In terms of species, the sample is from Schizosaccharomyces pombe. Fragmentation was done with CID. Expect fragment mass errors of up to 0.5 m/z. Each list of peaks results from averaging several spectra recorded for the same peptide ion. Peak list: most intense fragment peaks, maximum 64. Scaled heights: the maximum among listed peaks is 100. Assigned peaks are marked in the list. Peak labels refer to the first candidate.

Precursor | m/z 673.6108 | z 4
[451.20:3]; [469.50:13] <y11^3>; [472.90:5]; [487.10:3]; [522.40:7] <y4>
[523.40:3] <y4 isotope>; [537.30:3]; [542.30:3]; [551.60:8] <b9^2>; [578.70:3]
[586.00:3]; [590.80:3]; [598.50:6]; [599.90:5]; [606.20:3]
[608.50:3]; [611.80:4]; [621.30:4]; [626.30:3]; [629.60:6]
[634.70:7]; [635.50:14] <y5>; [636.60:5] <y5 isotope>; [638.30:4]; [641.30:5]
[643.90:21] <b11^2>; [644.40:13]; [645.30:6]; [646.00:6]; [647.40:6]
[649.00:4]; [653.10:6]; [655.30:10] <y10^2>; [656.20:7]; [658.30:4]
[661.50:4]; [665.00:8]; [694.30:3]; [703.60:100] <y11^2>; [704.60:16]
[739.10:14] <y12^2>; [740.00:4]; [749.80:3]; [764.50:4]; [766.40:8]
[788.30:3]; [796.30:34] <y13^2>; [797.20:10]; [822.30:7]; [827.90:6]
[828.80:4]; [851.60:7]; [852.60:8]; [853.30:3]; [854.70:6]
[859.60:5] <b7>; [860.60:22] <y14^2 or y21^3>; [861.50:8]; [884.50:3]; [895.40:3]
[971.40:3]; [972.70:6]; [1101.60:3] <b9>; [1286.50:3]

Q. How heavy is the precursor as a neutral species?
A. 2690.414 Da. Working: subtract the proton mass 1.00728 from the m/z, then multiply by 4.

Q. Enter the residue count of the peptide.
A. 22 amino acid residues.

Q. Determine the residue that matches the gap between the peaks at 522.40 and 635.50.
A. Gap: 113.10 | Match: leucine or isoleucine (L/I) | Residue mass: 113.08

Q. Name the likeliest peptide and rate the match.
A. LPLKEDYLENAPLYHM[Oxidation]ILALYR, probability 99%